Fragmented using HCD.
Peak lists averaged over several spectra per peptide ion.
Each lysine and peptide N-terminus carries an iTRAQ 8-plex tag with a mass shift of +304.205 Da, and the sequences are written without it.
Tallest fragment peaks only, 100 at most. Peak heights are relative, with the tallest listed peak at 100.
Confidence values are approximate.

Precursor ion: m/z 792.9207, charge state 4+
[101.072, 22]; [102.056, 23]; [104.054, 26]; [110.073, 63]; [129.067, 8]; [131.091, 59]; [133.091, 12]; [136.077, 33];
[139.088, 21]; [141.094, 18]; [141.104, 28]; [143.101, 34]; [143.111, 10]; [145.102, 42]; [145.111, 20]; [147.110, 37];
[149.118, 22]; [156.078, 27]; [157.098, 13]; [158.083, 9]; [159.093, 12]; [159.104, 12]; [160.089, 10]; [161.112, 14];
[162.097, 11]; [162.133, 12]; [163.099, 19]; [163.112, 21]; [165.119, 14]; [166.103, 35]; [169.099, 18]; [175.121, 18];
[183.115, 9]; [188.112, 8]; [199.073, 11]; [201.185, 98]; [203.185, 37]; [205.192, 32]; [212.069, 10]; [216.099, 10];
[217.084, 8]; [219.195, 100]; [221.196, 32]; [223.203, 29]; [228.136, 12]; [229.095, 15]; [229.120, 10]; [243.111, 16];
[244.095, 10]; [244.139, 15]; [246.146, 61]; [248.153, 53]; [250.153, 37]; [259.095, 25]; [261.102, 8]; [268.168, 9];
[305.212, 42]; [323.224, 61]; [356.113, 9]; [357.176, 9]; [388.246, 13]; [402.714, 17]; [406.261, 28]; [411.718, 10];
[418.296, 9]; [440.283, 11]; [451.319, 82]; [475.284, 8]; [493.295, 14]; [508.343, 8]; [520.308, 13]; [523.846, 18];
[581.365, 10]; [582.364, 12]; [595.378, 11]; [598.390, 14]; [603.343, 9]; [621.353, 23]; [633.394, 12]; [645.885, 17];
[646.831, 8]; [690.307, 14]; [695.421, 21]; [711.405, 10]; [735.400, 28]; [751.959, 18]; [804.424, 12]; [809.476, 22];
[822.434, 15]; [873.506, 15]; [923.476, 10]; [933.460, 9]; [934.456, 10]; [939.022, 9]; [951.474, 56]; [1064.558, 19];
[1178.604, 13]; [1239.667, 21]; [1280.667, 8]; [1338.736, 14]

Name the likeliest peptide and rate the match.
TSQNSELNNMQDLVEDYKK
Confidence: 99%

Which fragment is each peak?
- y1+, 451.319
- y3++, 523.846
- y4++, 581.365
- y5++, 645.885
- y6++, 695.421
- y7++, 751.959
- y8++, 809.476
- y9++, 873.506
- y10++, 939.022
- b1+, 406.261
- b2+, 493.295
- b3+, 621.353
- b4+, 735.400
- b5+, 822.434
- b6+, 951.474
- b7+, 1064.558
- b8+, 1178.604
- b2-H2O+, 475.284
- b3-H2O+, 603.343
- b5-H2O+, 804.424
- b6-H2O+, 933.460
- b6-NH3+, 934.456
- a6+, 923.476
- internal ELN, 357.176
- internal DYK, 711.405
- immonium Q, 101.072
- immonium E, 102.056
- immonium M, 104.054
- immonium Y, 136.077
- cleaved tag, 305.212

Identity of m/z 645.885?
Peak at m/z 645.885, assigned y5++: the last 5 residues (EDYKK), charge 2+.

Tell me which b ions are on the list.
b1, b2, b3, b4, b5, b6, b7 and b8.

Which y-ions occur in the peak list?
y1, y3, y4, y5, y6, y7, y8, y9 and y10.